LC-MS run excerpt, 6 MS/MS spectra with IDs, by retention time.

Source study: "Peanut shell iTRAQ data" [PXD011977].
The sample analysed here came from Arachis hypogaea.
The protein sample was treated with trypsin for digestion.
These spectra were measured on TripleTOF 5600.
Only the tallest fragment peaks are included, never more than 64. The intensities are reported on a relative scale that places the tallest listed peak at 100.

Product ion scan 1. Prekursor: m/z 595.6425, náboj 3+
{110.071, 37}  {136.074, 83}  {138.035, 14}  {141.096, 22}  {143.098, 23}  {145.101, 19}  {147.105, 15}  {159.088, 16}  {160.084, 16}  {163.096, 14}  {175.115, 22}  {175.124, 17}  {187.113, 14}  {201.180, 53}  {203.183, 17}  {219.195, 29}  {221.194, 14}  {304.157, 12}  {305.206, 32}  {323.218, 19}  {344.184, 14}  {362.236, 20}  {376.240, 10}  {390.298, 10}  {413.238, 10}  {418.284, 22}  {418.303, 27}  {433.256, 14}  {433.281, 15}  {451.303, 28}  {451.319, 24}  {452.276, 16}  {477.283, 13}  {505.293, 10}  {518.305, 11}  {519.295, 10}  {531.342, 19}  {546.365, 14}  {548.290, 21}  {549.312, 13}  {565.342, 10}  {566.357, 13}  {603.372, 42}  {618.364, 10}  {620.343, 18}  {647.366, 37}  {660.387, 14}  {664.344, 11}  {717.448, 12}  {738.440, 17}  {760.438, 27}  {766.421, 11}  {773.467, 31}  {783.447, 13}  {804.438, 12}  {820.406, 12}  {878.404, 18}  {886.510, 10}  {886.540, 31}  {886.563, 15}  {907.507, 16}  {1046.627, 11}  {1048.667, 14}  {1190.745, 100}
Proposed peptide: (itraq8)-QDDSQFIVMLER
Assignment confidence: 90%
Chemical formula: C70[13C]7H125N20[15N]O25S; Organism: Arachis hypogaea
Assigned peaks:
{110.071, 37}(unknown)  {136.074, 83}(unknown)  {138.035, 14}(unknown)  {141.096, 22}(unknown)  {143.098, 23}(unknown)  {145.101, 19}(unknown)  {147.105, 15}(unknown)  {159.088, 16}(unknown)  {160.084, 16}(unknown)  {163.096, 14}(unknown)  {175.115, 22}(y1)  {175.124, 17}(unknown)  {187.113, 14}(unknown)  {201.180, 53}(unknown)  {203.183, 17}(unknown)  {219.195, 29}(unknown)  {221.194, 14}(unknown)  {304.157, 12}(y2)  {305.206, 32}(unknown)  {323.218, 19}(unknown)  {344.184, 14}(unknown)  {362.236, 20}(unknown)  {376.240, 10}(unknown)  {390.298, 10}(unknown)  {413.238, 10}(unknown)  {418.284, 22}(unknown)  {418.303, 27}(unknown)  {433.256, 14}(unknown)  {433.281, 15}(unknown)  {451.303, 28}(unknown)  {451.319, 24}(unknown)  {452.276, 16}(unknown)  {477.283, 13}(unknown)  {505.293, 10}(unknown)  {518.305, 11}(unknown)  {519.295, 10}(unknown)  {531.342, 19}(unknown)  {546.365, 14}(unknown)  {548.290, 21}(b2)  {549.312, 13}(unknown)  {565.342, 10}(unknown)  {566.357, 13}(unknown)  {603.372, 42}(unknown)  {618.364, 10}(unknown)  {620.343, 18}(unknown)  {647.366, 37}(y5)  {660.387, 14}(unknown)  {664.344, 11}(unknown)  {717.448, 12}(unknown)  {738.440, 17}(unknown)  {760.438, 27}(y6)  {766.421, 11}(unknown)  {773.467, 31}(unknown)  {783.447, 13}(unknown)  {804.438, 12}(unknown)  {820.406, 12}(unknown)  {878.404, 18}(b5)  {886.510, 10}(unknown)  {886.540, 31}(unknown)  {886.563, 15}(unknown)  {907.507, 16}(y7)  {1046.627, 11}(unknown)  {1048.667, 14}(unknown)  {1190.745, 100}(unknown)

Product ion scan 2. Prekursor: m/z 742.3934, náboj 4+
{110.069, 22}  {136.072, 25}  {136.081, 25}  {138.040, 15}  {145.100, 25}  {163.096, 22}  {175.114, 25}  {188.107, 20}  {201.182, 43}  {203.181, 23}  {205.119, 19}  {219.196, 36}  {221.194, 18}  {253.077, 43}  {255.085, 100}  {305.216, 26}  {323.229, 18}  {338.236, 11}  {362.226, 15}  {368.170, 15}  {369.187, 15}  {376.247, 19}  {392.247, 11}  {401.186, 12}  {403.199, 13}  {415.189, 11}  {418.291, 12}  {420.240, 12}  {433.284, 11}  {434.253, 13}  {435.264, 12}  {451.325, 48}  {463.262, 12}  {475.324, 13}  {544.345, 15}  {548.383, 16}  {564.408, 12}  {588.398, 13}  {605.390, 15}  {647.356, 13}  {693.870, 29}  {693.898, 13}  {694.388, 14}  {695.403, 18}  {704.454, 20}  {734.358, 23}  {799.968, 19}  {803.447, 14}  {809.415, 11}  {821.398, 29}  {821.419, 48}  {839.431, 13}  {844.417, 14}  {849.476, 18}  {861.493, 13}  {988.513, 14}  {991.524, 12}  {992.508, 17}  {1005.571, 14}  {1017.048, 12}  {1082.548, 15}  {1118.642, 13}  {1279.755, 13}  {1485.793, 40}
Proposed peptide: (itraq8)-SQGDK(itraq8)FDVIVYDGISSEETLR
Assignment confidence: 90%
Chemical formula: C116[13C]14H208N32[15N]2O44
Assigned peaks:
{110.069, 22}(unknown)  {136.072, 25}(immonium Y)  {136.081, 25}(unknown)  {138.040, 15}(unknown)  {145.100, 25}(unknown)  {163.096, 22}(unknown)  {175.114, 25}(y1)  {188.107, 20}(unknown)  {201.182, 43}(unknown)  {203.181, 23}(unknown)  {205.119, 19}(unknown)  {219.196, 36}(unknown)  {221.194, 18}(unknown)  {253.077, 43}(unknown)  {255.085, 100}(unknown)  {305.216, 26}(unknown)  {323.229, 18}(unknown)  {338.236, 11}(unknown)  {362.226, 15}(unknown)  {368.170, 15}(unknown)  {369.187, 15}(unknown)  {376.247, 19}(unknown)  {392.247, 11}(b1)  {401.186, 12}(unknown)  {403.199, 13}(unknown)  {415.189, 11}(unknown)  {418.291, 12}(unknown)  {420.240, 12}(unknown)  {433.284, 11}(unknown)  {434.253, 13}(unknown)  {435.264, 12}(unknown)  {451.325, 48}(unknown)  {463.262, 12}(unknown)  {475.324, 13}(unknown)  {544.345, 15}(unknown)  {548.383, 16}(unknown)  {564.408, 12}(unknown)  {588.398, 13}(unknown)  {605.390, 15}(unknown)  {647.356, 13}(unknown)  {693.870, 29}(b7^2+)  {693.898, 13}(unknown)  {694.388, 14}(unknown)  {695.403, 18}(unknown)  {704.454, 20}(unknown)  {734.358, 23}(y6)  {799.968, 19}(b9^2+)  {803.447, 14}(unknown)  {809.415, 11}(unknown)  {821.398, 29}(y7)  {821.419, 48}(unknown)  {839.431, 13}(y15-H2O^2+)  {844.417, 14}(unknown)  {849.476, 18}(b10^2+)  {861.493, 13}(unknown)  {988.513, 14}(b12^2+)  {991.524, 12}(y9)  {992.508, 17}(unknown)  {1005.571, 14}(unknown)  {1017.048, 12}(b13^2+)  {1082.548, 15}(unknown)  {1118.642, 13}(unknown)  {1279.755, 13}(unknown)  {1485.793, 40}(b8)

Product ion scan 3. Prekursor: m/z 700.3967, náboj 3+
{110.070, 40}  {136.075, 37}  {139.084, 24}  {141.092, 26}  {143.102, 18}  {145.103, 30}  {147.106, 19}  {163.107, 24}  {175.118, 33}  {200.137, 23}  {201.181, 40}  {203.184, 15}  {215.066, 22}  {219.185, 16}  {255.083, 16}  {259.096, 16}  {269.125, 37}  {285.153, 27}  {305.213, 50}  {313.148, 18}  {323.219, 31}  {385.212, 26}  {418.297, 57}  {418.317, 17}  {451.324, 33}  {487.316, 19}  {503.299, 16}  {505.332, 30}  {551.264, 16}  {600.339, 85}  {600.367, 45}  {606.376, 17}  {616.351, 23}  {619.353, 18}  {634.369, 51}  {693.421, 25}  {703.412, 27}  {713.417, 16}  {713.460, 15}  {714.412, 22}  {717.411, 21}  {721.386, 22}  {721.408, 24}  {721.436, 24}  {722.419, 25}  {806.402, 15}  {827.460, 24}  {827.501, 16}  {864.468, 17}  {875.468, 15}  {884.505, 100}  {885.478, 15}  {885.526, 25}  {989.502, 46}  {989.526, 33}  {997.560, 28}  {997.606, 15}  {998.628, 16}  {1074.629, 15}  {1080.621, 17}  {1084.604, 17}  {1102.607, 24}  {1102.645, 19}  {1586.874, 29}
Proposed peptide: (itraq8)-LSESPGNLLGNLPTNIR
Assignment confidence: 99%
Chemical formula: C84[13C]7H155N26[15N]O29
Assigned peaks:
{110.070, 40}(unknown)  {136.075, 37}(unknown)  {139.084, 24}(unknown)  {141.092, 26}(unknown)  {143.102, 18}(unknown)  {145.103, 30}(unknown)  {147.106, 19}(unknown)  {163.107, 24}(unknown)  {175.118, 33}(y1)  {200.137, 23}(unknown)  {201.181, 40}(unknown)  {203.184, 15}(unknown)  {215.066, 22}(unknown)  {219.185, 16}(unknown)  {255.083, 16}(unknown)  {259.096, 16}(unknown)  {269.125, 37}(int. PGN)  {285.153, 27}(int. GNL)  {305.213, 50}(cleaved tag)  {313.148, 18}(int. PTN)  {323.219, 31}(unknown)  {385.212, 26}(y3-NH3)  {418.297, 57}(b1)  {418.317, 17}(unknown)  {451.324, 33}(unknown)  {487.316, 19}(b2-H2O)  {503.299, 16}(y4)  {505.332, 30}(b2)  {551.264, 16}(unknown)  {600.339, 85}(y5)  {600.367, 45}(unknown)  {606.376, 17}(a3)  {616.351, 23}(b3-H2O)  {619.353, 18}(unknown)  {634.369, 51}(b3)  {693.421, 25}(unknown)  {703.412, 27}(unknown)  {713.417, 16}(y6)  {713.460, 15}(unknown)  {714.412, 22}(unknown)  {717.411, 21}(unknown)  {721.386, 22}(unknown)  {721.408, 24}(b4)  {721.436, 24}(unknown)  {722.419, 25}(unknown)  {806.402, 15}(unknown)  {827.460, 24}(y7)  {827.501, 16}(unknown)  {864.468, 17}(unknown)  {875.468, 15}(b6)  {884.505, 100}(y8)  {885.478, 15}(unknown)  {885.526, 25}(unknown)  {989.502, 46}(unknown)  {989.526, 33}(b7)  {997.560, 28}(y9)  {997.606, 15}(unknown)  {998.628, 16}(unknown)  {1074.629, 15}(unknown)  {1080.621, 17}(unknown)  {1084.604, 17}(b8-H2O)  {1102.607, 24}(b8)  {1102.645, 19}(unknown)  {1586.874, 29}(unknown)

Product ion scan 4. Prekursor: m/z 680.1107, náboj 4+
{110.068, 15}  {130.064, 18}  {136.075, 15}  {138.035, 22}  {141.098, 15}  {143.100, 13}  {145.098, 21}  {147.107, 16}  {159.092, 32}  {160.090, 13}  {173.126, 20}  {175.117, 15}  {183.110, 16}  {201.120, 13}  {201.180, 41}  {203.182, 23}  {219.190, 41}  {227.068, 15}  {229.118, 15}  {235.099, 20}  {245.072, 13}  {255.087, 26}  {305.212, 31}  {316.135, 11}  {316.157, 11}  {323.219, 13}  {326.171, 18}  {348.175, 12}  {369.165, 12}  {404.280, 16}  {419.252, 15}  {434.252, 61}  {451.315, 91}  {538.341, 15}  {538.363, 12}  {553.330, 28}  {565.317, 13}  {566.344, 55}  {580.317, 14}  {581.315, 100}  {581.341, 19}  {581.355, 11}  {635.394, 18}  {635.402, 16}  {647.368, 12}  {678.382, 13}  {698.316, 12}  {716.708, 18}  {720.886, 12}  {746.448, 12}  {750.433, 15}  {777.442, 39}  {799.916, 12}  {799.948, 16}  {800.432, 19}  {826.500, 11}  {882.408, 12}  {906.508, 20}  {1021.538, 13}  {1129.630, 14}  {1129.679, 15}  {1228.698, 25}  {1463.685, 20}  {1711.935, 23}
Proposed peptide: (itraq8)-EFPVEDEQQGLSLDFLDK(itraq8)
Assignment confidence: 90%
Chemical formula: C108[13C]14H189N27[15N]2O40; Organism: Arachis hypogaea
Assigned peaks:
{110.068, 15}(unknown)  {130.064, 18}(unknown)  {136.075, 15}(unknown)  {138.035, 22}(unknown)  {141.098, 15}(unknown)  {143.100, 13}(unknown)  {145.098, 21}(unknown)  {147.107, 16}(unknown)  {159.092, 32}(unknown)  {160.090, 13}(unknown)  {173.126, 20}(unknown)  {175.117, 15}(unknown)  {183.110, 16}(unknown)  {201.120, 13}(unknown)  {201.180, 41}(unknown)  {203.182, 23}(unknown)  {219.190, 41}(unknown)  {227.068, 15}(unknown)  {229.118, 15}(unknown)  {235.099, 20}(unknown)  {245.072, 13}(unknown)  {255.087, 26}(unknown)  {305.212, 31}(cleaved tag)  {316.135, 11}(unknown)  {316.157, 11}(unknown)  {323.219, 13}(unknown)  {326.171, 18}(int. PVE)  {348.175, 12}(unknown)  {369.165, 12}(unknown)  {404.280, 16}(unknown)  {419.252, 15}(unknown)  {434.252, 61}(b1)  {451.315, 91}(y1)  {538.341, 15}(unknown)  {538.363, 12}(unknown)  {553.330, 28}(a2)  {565.317, 13}(unknown)  {566.344, 55}(y2)  {580.317, 14}(unknown)  {581.315, 100}(b2)  {581.341, 19}(unknown)  {581.355, 11}(unknown)  {635.394, 18}(unknown)  {635.402, 16}(unknown)  {647.368, 12}(y9-H2O^2+)  {678.382, 13}(b3)  {698.316, 12}(unknown)  {716.708, 18}(unknown)  {720.886, 12}(unknown)  {746.448, 12}(unknown)  {750.433, 15}(unknown)  {777.442, 39}(b4)  {799.916, 12}(unknown)  {799.948, 16}(unknown)  {800.432, 19}(unknown)  {826.500, 11}(y4)  {882.408, 12}(unknown)  {906.508, 20}(unknown)  {1021.538, 13}(unknown)  {1129.630, 14}(unknown)  {1129.679, 15}(unknown)  {1228.698, 25}(unknown)  {1463.685, 20}(b10)  {1711.935, 23}(unknown)

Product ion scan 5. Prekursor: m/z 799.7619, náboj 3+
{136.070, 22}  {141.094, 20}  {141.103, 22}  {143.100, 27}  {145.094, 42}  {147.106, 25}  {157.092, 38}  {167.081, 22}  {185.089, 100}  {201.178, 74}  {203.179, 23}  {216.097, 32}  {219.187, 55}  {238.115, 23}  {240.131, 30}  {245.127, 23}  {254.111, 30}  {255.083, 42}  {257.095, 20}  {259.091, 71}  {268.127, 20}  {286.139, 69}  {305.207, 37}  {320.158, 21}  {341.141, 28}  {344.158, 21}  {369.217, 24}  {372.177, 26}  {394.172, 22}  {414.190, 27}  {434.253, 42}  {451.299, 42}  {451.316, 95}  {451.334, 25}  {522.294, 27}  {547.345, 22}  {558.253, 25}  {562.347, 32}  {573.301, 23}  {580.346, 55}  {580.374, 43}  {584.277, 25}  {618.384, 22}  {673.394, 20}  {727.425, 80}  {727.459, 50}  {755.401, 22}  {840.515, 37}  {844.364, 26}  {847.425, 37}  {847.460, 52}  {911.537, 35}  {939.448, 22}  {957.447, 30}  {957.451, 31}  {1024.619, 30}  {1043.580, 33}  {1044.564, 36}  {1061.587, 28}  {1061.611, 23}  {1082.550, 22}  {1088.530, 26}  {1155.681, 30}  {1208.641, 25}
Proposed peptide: (ac)-AATPSSSAAGATNIMLAIFEK(itraq8)
Assignment confidence: 90%
Chemical formula: C98[13C]7H173N26[15N]O34S
Assigned peaks:
{136.070, 22}(unknown)  {141.094, 20}(unknown)  {141.103, 22}(unknown)  {143.100, 27}(unknown)  {145.094, 42}(unknown)  {147.106, 25}(unknown)  {157.092, 38}(unknown)  {167.081, 22}(b2-H2O)  {185.089, 100}(b2)  {201.178, 74}(unknown)  {203.179, 23}(unknown)  {216.097, 32}(unknown)  {219.187, 55}(unknown)  {238.115, 23}(unknown)  {240.131, 30}(unknown)  {245.127, 23}(unknown)  {254.111, 30}(unknown)  {255.083, 42}(unknown)  {257.095, 20}(unknown)  {259.091, 71}(unknown)  {268.127, 20}(b3-H2O)  {286.139, 69}(b3)  {305.207, 37}(unknown)  {320.158, 21}(unknown)  {341.141, 28}(unknown)  {344.158, 21}(unknown)  {369.217, 24}(unknown)  {372.177, 26}(unknown)  {394.172, 22}(unknown)  {414.190, 27}(unknown)  {434.253, 42}(unknown)  {451.299, 42}(unknown)  {451.316, 95}(y1)  {451.334, 25}(unknown)  {522.294, 27}(unknown)  {547.345, 22}(unknown)  {558.253, 25}(unknown)  {562.347, 32}(y2-H2O)  {573.301, 23}(unknown)  {580.346, 55}(y2)  {580.374, 43}(unknown)  {584.277, 25}(unknown)  {618.384, 22}(unknown)  {673.394, 20}(unknown)  {727.425, 80}(y3)  {727.459, 50}(unknown)  {755.401, 22}(unknown)  {840.515, 37}(y4)  {844.364, 26}(unknown)  {847.425, 37}(unknown)  {847.460, 52}(unknown)  {911.537, 35}(y5)  {939.448, 22}(unknown)  {957.447, 30}(unknown)  {957.451, 31}(unknown)  {1024.619, 30}(y6)  {1043.580, 33}(unknown)  {1044.564, 36}(unknown)  {1061.587, 28}(unknown)  {1061.611, 23}(unknown)  {1082.550, 22}(unknown)  {1088.530, 26}(unknown)  {1155.681, 30}(y7)  {1208.641, 25}(unknown)

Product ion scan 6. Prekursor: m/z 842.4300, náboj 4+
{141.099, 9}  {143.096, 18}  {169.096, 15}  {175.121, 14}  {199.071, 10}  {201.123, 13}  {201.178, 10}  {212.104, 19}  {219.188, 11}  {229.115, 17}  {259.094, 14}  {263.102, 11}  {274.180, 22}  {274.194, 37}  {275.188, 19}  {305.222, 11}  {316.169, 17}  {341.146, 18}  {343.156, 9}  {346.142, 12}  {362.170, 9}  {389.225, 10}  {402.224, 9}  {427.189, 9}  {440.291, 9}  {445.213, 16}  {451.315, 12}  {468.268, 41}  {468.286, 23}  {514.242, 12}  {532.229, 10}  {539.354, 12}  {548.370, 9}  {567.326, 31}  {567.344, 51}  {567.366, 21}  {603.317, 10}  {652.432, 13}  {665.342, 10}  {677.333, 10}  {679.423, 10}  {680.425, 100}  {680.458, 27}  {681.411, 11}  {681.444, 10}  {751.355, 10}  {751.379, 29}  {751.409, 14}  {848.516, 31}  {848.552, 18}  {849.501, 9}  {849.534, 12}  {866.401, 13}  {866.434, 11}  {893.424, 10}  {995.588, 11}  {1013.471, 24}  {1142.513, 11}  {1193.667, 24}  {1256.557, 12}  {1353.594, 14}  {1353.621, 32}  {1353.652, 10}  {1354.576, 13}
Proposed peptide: (itraq8)-YVLPAFESVFDLNLTPNEFDSFQDVR
Assignment confidence: 90%
Chemical formula: C149[13C]7H228N35[15N]O47
Assigned peaks:
{141.099, 9}(unknown)  {143.096, 18}(unknown)  {169.096, 15}(unknown)  {175.121, 14}(y1)  {199.071, 10}(unknown)  {201.123, 13}(unknown)  {201.178, 10}(unknown)  {212.104, 19}(unknown)  {219.188, 11}(unknown)  {229.115, 17}(unknown)  {259.094, 14}(unknown)  {263.102, 11}(unknown)  {274.180, 22}(unknown)  {274.194, 37}(unknown)  {275.188, 19}(unknown)  {305.222, 11}(unknown)  {316.169, 17}(unknown)  {341.146, 18}(int. PNE)  {343.156, 9}(unknown)  {346.142, 12}(unknown)  {362.170, 9}(int. VFD)  {389.225, 10}(unknown)  {402.224, 9}(unknown)  {427.189, 9}(unknown)  {440.291, 9}(unknown)  {445.213, 16}(unknown)  {451.315, 12}(unknown)  {468.268, 41}(b1)  {468.286, 23}(unknown)  {514.242, 12}(unknown)  {532.229, 10}(unknown)  {539.354, 12}(a2)  {548.370, 9}(unknown)  {567.326, 31}(unknown)  {567.344, 51}(b2)  {567.366, 21}(unknown)  {603.317, 10}(unknown)  {652.432, 13}(a3)  {665.342, 10}(unknown)  {677.333, 10}(unknown)  {679.423, 10}(unknown)  {680.425, 100}(b3)  {680.458, 27}(unknown)  {681.411, 11}(unknown)  {681.444, 10}(unknown)  {751.355, 10}(unknown)  {751.379, 29}(y6)  {751.409, 14}(unknown)  {848.516, 31}(b5)  {848.552, 18}(unknown)  {849.501, 9}(unknown)  {849.534, 12}(unknown)  {866.401, 13}(y7)  {866.434, 11}(unknown)  {893.424, 10}(unknown)  {995.588, 11}(b6)  {1013.471, 24}(y8)  {1142.513, 11}(y9)  {1193.667, 24}(b8-H2O)  {1256.557, 12}(y10)  {1353.594, 14}(y11)  {1353.621, 32}(unknown)  {1353.652, 10}(unknown)  {1354.576, 13}(unknown)